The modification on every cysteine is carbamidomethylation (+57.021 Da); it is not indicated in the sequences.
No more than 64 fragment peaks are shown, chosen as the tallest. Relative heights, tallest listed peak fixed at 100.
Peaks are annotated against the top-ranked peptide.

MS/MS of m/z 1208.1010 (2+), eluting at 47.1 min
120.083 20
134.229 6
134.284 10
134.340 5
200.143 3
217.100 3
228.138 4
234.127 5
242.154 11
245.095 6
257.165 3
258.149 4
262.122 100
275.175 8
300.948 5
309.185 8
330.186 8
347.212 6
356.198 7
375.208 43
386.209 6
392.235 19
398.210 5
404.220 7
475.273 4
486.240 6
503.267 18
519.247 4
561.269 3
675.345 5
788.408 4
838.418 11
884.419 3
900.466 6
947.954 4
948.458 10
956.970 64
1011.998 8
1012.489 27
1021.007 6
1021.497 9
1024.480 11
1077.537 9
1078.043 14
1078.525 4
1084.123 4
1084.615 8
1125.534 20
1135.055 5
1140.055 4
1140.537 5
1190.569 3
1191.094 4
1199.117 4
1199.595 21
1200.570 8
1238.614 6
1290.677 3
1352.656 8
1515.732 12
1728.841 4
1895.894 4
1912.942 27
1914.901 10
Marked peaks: b_2 262.122, y_17++ 956.970, b_3 375.208, y_18-NH3++ 1012.489, y_17 1912.942, precursor-NH3++ 1199.595, y_9 1125.534, imm(F) 120.083, b_4 503.267, y_19++ 13C 1078.043, y_12 1515.732, y_8 1024.480, internal IQ 242.154, y_6 838.418, y_17-NH3++ 948.458, y_19++ 1077.537, y_11 1352.656, y_18-H2O++ 1011.998, y_2 275.175, internal NIQ 356.198, y_3 404.220, y_18++ 1021.007, b_2-NH3 245.095, y_3-H2O 386.209, a_3 347.212, b_4-NH3 486.240, b_9 900.466, y_10 1238.614, y_5 675.345, b_20++ 1135.055, a_2 234.127, internal PSGGV 398.210, y_17-H2O++ 947.954, internal NI 228.138, y_2-NH3 258.149, y_15 1728.841, y_17-NH3 1895.894, y_4 519.247, a_4 475.273, y_2-H2O 257.165, b_12 1290.677, internal NI-CO 200.143
Peptide call: FNIQPSGGVYNITGEYRDEQK
How sure: 99%
Elemental formula: C106H159N29O36; Calculated monoisotopic mass: 2414.1503 Da; Matched intensity: 80%; Bonds covered: 15 of 20; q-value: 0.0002; From protein: ATP-dependent zinc metalloprotease FtsH (ftsH, A0A4R9CGJ7); Residues: 56-76; Observed mass: 2414.187 Da; Residues the ladder does not order: F1-N2, P5-S6, G7-V9, G14-E15

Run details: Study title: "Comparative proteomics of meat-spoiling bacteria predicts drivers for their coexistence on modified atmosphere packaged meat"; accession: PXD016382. Sample conditions: material: bacterial cells; medium: meat simulation medium; time: exponential growth phase. The proteins were cleaved with trypsin. The measurements used Q Exactive HF-X as the mass spectrometer and HCD for fragmentation.